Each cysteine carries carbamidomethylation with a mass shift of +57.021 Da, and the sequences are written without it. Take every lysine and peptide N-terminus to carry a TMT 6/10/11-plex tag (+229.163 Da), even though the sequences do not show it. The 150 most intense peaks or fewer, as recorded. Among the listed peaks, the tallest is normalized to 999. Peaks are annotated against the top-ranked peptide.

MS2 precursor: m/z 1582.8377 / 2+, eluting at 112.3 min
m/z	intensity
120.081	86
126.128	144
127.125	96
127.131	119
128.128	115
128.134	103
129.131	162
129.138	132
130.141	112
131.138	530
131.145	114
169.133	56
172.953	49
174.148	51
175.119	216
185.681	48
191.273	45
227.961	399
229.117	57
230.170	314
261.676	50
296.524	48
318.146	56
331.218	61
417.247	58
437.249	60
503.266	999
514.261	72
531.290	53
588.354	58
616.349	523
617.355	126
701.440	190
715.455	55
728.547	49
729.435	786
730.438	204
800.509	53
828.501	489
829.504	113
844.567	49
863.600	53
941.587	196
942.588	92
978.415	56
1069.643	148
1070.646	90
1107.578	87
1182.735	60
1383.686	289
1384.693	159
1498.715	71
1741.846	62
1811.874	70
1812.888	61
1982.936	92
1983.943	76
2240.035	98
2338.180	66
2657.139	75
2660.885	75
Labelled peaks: y1 = 175.119, y3 = 417.247, y4 = 531.290, y9 = 1107.578, y11 = 1383.686, y12 = 1498.715, y15 = 1811.874, y17 = 1982.936, b1 = 331.218, b3 = 503.266, b4 = 616.349, b5 = 729.435, b6 = 828.501, b7 = 941.587, b8 = 1069.643, b9 = 1182.735, y4-NH3 = 514.261, a4 = 588.354, a5 = 701.440, a6 = 800.509, int(DL) = 229.117, imm. F = 120.081, whole tag = 230.170, reporter = 126.128, reporter = 127.125, reporter = 127.131, reporter = 128.128, reporter = 128.134, reporter = 129.131, reporter = 129.138, reporter = 130.141, reporter = 131.138, reporter = 131.145, b4 isotope = 617.355, b5 isotope = 730.438, b6 isotope = 829.504, b7 isotope = 942.588, b8 isotope = 1070.646, y11 isotope = 1384.693, y15 isotope = 1812.888, y17 isotope = 1983.943
Peptide: TGDLIVIQLGNAIEDFEQYATLNIER
ID confidence: 99%
Other contenders: none
PTMs: only the fixed ones | Elemental formula: C138[13C]4H227N34[15N]O46 | Theoretical neutral mass: 3163.6604 Da | Precursor mass error: +0.1 ppm | Cleavages seen: 15 of 25 | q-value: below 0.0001 | Species: Drosophila melanogaster | Precursor neutral mass: 3163.661 Da | Residues the ladder does not order: G2-D3, G10-N11, A12-E14, F16-E17, Q18-L22, I24-E25

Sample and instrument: Organism of origin: Drosophila melanogaster. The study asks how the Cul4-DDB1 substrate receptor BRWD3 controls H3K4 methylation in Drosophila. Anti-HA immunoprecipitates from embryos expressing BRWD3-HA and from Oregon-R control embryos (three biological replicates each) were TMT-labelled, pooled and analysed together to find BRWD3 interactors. Recorded for this sample: material: embryos; time: 18-24 h after egg laying; extract: anti-HA immunoprecipitation; mixed conditions: BRWD3-HA IP and Oregon-R control IP, 3 replicates each. Protein cleavage by trypsin. Fragmentation: HCD; instrument: Orbitrap Fusion.